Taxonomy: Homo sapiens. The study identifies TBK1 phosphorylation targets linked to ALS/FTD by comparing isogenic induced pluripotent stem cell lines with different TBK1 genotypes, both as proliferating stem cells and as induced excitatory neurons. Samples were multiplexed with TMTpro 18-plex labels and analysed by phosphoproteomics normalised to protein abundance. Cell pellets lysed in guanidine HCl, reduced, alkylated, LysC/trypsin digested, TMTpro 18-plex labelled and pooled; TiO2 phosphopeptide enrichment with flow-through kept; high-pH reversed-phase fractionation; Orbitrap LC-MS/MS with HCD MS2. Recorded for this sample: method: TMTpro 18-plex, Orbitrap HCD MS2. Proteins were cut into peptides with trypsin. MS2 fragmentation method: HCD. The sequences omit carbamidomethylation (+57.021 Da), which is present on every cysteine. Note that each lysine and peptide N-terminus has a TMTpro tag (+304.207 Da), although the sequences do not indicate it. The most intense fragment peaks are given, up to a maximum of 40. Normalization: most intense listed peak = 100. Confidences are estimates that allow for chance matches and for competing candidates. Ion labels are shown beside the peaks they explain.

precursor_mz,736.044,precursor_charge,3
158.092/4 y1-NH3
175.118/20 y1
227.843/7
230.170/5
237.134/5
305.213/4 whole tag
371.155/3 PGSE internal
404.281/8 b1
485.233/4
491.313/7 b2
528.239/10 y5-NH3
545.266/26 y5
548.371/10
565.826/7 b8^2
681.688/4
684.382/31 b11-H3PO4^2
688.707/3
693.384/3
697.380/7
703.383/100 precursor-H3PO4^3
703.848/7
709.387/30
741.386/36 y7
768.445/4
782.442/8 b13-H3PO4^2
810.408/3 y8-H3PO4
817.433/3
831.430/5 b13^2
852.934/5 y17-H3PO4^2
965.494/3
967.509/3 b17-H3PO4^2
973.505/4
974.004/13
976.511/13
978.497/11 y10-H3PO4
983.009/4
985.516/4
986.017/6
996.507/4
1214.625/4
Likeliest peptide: VSPTTSPRPAS(ph)PVPGSER
Assignment confidence: moderate
Close rivals: VSPTTS(ph)PRPASPVPGSER - very low
From protein: GAS2-like protein 1 (GAS2L1, Q99501)
Protein's organism: Homo sapiens
Measured neutral mass: 2205.110 Da